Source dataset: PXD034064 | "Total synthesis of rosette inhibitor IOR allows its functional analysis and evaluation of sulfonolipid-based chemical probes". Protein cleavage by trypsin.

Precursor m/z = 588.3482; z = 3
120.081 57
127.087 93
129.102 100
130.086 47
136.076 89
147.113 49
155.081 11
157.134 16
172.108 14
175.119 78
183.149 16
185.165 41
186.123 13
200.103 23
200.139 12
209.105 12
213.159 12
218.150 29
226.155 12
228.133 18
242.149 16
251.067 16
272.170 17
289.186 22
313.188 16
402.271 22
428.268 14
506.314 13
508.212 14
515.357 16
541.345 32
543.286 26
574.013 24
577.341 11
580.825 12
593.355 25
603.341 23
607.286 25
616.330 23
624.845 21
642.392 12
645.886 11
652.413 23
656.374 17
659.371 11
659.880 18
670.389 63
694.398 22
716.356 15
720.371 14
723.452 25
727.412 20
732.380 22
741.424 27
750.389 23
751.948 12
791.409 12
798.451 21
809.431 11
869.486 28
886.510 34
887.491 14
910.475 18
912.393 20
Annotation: 147.113 y1 +K, 218.150 y2 +A, 289.186 y3 +A, 402.271 y4 +L, 515.357 y5 +I, 652.413 y6 +H, 723.452 y7 +A, 186.123 b3(2+) +RLT, 541.345 b5 +GL, 670.389 b6 +E, 741.424 b7 +A, 869.486 b8 +Q, 624.845 b11(2+) +K[+43.0058]AH, 129.102 y1-18, 130.086 y1-17, 200.139 y2-18, 603.341 y11-17(2+), 659.880 y12-17(2+), 127.087 b2-17(2+), 616.330 b11-17(2+), 642.392 a6
Matches:
  RLTGLEAQK[+43.0058]AHILAAK 90%
Molecular formula: C77H135N25O22
Calculated monoisotopic mass: 1762.0214 Da
Cleavages seen: 12 of 15
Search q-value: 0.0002
Source protein: T-complex protein 1 subunit epsilon (PTSG_10217, F2UQN0)
Location: 23-38
Species: Salpingoeca rosetta